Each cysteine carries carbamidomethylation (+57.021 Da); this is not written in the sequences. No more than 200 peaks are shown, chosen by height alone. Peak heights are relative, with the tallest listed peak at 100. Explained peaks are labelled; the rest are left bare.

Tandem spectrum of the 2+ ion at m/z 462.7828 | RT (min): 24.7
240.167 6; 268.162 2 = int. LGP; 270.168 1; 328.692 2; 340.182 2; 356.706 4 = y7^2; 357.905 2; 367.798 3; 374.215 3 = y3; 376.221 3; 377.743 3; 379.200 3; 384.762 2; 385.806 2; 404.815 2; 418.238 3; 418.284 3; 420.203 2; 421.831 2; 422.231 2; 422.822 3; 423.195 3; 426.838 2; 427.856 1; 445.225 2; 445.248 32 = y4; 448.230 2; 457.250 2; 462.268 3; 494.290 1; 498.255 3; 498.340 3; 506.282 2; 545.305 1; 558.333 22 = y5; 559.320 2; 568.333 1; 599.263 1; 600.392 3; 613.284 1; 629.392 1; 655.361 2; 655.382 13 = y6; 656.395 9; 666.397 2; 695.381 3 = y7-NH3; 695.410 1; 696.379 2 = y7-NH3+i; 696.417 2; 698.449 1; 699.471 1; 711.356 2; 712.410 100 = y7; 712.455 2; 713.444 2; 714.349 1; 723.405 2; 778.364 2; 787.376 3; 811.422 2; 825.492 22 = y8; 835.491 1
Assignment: VLGPIAQAR
Certainty: very high, 99%
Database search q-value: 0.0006 | Taxon: Caulobacter vibrioides | Observed mass: 923.551 Da | Cleavage: one end was not made by the enzyme

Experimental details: Sampled organism(s): Caulobacter vibrioides NA1000. Sample details: strain: NA1000; medium: PYE. Digestion was done with trypsin. The instrument was timsTOF Pro.